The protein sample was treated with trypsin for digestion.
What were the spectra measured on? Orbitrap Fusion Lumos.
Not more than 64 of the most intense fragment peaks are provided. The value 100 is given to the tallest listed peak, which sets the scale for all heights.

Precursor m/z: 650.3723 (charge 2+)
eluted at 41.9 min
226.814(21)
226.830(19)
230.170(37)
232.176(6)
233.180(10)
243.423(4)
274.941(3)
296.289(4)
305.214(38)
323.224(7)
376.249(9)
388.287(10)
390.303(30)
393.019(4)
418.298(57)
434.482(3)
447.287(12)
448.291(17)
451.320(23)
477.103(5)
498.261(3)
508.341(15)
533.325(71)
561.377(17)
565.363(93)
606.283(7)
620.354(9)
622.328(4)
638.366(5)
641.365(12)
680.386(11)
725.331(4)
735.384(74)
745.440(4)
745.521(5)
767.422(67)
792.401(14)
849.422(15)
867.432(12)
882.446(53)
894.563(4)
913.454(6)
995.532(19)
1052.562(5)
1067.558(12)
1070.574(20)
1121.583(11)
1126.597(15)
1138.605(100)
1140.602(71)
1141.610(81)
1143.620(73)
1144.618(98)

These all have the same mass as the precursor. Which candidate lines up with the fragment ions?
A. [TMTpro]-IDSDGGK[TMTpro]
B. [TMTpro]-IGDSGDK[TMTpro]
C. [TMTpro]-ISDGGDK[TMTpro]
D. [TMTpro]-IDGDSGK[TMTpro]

Answer: A
Ion matches (b and y): 12 for A, 4 for B, 6 for C and 8 for D.

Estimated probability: 99%
Peak labels: 305.214 -> whole tag, 390.303 -> a1, 418.298 -> b1, 451.320 -> y1, 508.341 -> y2, 533.325 -> b2, 565.363 -> y3, 620.354 -> b3, 641.365 -> parent-H2O^2+, 680.386 -> y4, 735.384 -> b4, 767.422 -> y5, 792.401 -> b5, 849.422 -> b6, 882.446 -> y6